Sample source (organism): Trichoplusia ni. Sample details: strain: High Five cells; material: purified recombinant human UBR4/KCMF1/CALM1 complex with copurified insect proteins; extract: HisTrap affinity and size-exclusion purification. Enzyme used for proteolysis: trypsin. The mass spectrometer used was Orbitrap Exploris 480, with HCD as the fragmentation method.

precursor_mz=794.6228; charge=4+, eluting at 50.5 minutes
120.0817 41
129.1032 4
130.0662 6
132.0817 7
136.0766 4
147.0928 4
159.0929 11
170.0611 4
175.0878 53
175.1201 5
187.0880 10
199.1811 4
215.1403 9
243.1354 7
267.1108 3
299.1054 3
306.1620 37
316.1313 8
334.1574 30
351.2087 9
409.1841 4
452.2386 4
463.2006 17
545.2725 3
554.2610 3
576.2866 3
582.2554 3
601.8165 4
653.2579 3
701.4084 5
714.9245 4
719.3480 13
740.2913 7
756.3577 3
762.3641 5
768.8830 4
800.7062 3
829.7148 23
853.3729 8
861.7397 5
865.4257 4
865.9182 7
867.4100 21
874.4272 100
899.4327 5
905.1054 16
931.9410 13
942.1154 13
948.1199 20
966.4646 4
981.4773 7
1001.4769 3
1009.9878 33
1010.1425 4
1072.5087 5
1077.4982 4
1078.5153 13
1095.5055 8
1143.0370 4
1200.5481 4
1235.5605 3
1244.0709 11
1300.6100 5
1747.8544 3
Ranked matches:
#1 FWEIISDEHGVDPNGNYIGESDLQRER: confident
Modifications: none
Elemental formula: C138H203N39O48
Error: -0.7 ppm
Matched intensity: 76%
Backbone bonds with an ion: 18 of 26
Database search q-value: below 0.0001
Protein: Tubulin beta chain (LOC113508948, A0A7E5X5Y1)
Residues: 20-46
Organism: Trichoplusia ni
Measured neutral mass: 3174.462 Da
Fragment matches:
| m/z | ion |
|---|---|
| 120.0817 | imm F |
| 136.0766 | imm Y |
| 159.0929 | imm W |
| 175.1201 | y1+ |
| 215.1403 | int. EI-CO |
| 243.1354 | int. EI |
| 267.1108 | int. EH |
| 306.1620 | a2+ |
| 316.1313 | int. WE |
| 334.1574 | b2+ |
| 351.2087 | y5++ |
| 409.1841 | int. HGVD |
| 452.2386 | y7++ |
| 463.2006 | b3+ |
| 545.2725 | y9++ |
| 576.2866 | b4+ |
| 601.8165 | y10++ |
| 701.4084 | y5+ |
| 719.3480 | y19+++ |
| 762.3641 | y20+++ |
| 768.8830 | y13++ |
| 800.7062 | y21+++ |
| 829.7148 | y22+++ |
| 865.4257 | y15-H2O++ |
| 865.9182 | y15-NH3++ |
| 867.4100 | y23+++ |
| 874.4272 | y15++ |
| 905.1054 | y24+++ |
| 931.9410 | y16++ |
| 948.1199 | y25+++ |
| 981.4773 | y17++ |
| 1001.4769 | y18-NH3++ |
| 1009.9878 | y18++ |
| 1010.1425 | y26+++ |
| 1078.5153 | y19++ |
| 1143.0370 | y20++ |
| 1200.5481 | y21++ |
| 1235.5605 | y22-NH3++ |
| 1244.0709 | y22++ |
| 1300.6100 | y23++ |
| 1747.8544 | y15+ |